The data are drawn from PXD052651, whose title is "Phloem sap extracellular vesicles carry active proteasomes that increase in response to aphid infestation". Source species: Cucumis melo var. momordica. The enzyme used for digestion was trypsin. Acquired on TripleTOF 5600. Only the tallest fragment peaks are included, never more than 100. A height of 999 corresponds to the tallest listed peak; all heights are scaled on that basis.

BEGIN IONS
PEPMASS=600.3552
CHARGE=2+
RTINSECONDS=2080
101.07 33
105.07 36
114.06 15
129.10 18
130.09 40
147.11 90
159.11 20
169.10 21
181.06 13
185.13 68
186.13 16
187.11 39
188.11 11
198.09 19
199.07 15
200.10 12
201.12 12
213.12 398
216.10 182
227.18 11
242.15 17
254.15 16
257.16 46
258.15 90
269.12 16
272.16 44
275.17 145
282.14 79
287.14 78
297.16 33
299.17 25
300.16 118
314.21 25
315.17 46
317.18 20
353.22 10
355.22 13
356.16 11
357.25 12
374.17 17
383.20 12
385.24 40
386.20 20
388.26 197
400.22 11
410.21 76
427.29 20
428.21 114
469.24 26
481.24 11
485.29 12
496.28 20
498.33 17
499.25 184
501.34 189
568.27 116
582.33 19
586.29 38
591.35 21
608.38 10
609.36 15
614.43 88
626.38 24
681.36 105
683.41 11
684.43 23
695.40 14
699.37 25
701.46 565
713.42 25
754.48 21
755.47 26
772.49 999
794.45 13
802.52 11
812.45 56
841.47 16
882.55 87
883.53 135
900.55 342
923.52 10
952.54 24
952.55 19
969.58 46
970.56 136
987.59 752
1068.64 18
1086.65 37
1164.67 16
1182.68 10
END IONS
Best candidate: [Acetyl]-AVSQASLLLQK, probability 99%
PTMs: acetylation on the N-terminus
Theoretical neutral mass: 1198.6921 Da
Explained intensity: 92%
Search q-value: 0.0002
From protein: Ubiquitin-conjugating enzyme E2 7 (E5676_scaffold710G00150, A0A5D3DEB5)
Position in protein: 2-12
Organism: Cucumis melo
Neutral mass: 1198.696 Da
Order not fixed by the main ion series: none
Ions assigned: 772.49: y7, 987.59: y9, 701.46: y6, 213.12: b2, 900.55: y8, 388.26: y3, 501.34: y4, 499.25: b5, 216.10: internal SQ, 275.17: y2, 970.56: y9-NH3, 883.53: y8-NH3, 300.16: b3, 568.27: b6-H2O, 428.21: b4, 681.36: b7-H2O, 147.11: y1, 258.15: y2-NH3, 614.43: y5, 882.55: y8-H2O, 282.14: b3-H2O, 287.14: internal SQA, 410.21: b4-H2O, 185.13: a2, 812.45: b8, 315.17: internal VSQ, 257.16: y2-H2O, 969.58: y9-H2O, 272.16: a3, 385.24: internal ASLL, 130.09: y1-NH3, 187.11: internal VS, 586.29: b6, 1086.65: y10, 297.16: internal VSQ-H2O, 101.07: Q immonium, 755.47: y7-NH3, 699.37: b7, 314.21: internal SLL, 684.43: y6-NH3, 754.48: y7-H2O, 169.10: internal VS-H2O, 591.35: precursor-H2O 2+, 159.11: internal VS-CO, 427.29: internal SLLL, 386.20: internal VSQA, 198.09: internal SQ-H2O, 1068.64: y10-H2O, 129.10: y1-H2O, 374.17: internal SQAS, 242.15: internal LQ, 269.12: internal SQA-H2O, 114.06: b1, 200.10: internal QA, 201.12: internal SL, 485.29: y9-H2O 2+, 227.18: internal LL, 481.24: b5-H2O